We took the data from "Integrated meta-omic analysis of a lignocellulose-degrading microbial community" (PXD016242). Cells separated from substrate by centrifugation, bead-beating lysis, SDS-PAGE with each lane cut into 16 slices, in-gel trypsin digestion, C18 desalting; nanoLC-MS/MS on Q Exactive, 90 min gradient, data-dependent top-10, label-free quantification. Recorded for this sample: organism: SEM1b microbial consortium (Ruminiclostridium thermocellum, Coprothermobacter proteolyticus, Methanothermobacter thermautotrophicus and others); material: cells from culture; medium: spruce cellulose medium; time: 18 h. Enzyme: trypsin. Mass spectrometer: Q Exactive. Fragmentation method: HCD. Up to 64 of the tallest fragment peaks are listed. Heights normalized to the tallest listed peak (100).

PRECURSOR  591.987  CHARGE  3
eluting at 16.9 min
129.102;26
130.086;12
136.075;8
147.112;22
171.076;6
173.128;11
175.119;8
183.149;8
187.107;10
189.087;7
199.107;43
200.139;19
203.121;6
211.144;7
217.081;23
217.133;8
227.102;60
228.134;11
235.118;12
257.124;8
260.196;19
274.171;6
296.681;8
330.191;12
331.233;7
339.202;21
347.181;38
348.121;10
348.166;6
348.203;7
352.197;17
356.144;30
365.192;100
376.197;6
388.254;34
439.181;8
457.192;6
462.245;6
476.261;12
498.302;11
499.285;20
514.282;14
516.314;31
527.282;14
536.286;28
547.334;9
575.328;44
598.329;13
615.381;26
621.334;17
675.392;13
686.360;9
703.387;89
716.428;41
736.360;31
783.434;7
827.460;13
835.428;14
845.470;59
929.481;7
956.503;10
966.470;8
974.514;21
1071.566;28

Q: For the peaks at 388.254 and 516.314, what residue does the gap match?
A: Taking the difference yields 128.060, in agreement with glutamine (Q), residue mass 128.059.

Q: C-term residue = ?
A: Residue: lysine (K).

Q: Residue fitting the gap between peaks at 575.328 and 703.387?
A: Gap of 128.059 observed, consistent with residue mass 128.059 for glutamine (Q).

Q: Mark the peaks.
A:
y1-H2O: 129.102
y1-NH3: 130.086
y1: 147.112
PL-CO internal: 183.149
PE-CO internal: 199.107
a2: 200.139
PL internal: 211.144
PE internal: 227.102
b2: 228.134
HP internal: 235.118
QGA internal: 257.124
y2: 260.196
y3: 331.233
PLQ internal: 339.202
b3-H2O: 347.181
b3-NH3: 348.166
IHP internal: 348.203
b6^2: 352.197
PEE internal: 356.144
b3: 365.192
y4: 388.254
PEET internal: 457.192
b4: 462.245
HPLQ internal: 476.261
y5-NH3: 499.285
y5: 516.314
y10-H2O^2: 527.282
y10^2: 536.286
a5: 547.334
b5: 575.328
y6: 615.381
a6: 675.392
b6-NH3: 686.360
b6: 703.387
y7: 716.428
y8-H2O: 827.460
y8: 845.470
b8: 929.481
y9-H2O: 956.503
y9: 974.514
y10: 1071.566

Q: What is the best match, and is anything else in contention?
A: NIHPLQPEETVQGALK
Match probability: 99%
Also possible: nothing close

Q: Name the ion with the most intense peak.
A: The peak at m/z 365.192 is the ion b3, which here means the first 3 residues (NIH), charge 1+.

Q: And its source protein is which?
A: Probable glycine dehydrogenase (decarboxylating) subunit 2 (gcvPB, A0A1H2VI55, Tepidimicrobium xylanilyticum), residues 101 to 116.